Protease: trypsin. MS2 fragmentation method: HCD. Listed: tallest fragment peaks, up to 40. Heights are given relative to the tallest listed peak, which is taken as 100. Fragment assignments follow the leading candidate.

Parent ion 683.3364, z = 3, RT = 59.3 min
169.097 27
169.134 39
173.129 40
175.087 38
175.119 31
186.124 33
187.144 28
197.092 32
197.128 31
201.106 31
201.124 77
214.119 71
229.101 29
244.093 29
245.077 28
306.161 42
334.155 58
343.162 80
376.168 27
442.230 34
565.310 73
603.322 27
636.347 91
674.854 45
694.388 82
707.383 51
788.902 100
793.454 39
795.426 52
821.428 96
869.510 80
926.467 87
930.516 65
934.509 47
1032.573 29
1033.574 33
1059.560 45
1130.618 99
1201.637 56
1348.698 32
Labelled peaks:
175.119,y1
694.388,y6
793.454,y7
930.516,y8
1059.560,y9
1201.637,y11
1348.698,y12
674.854,y12++
788.902,y14++
214.119,b2
343.162,b3
197.092,b2-NH3
186.124,a2
376.168,internal PMF
Hits:
1. VNEEPMFAAEHVYSIVGR	99%
Modified residues: none; Formula: C91H138N24O28S; Calculated mass: 2046.9833 Da; Intensity explained: 36%; Observed mass: 2046.987 Da; Residues whose order the peaks leave open: V1-N2, P5-M6, Y13-G17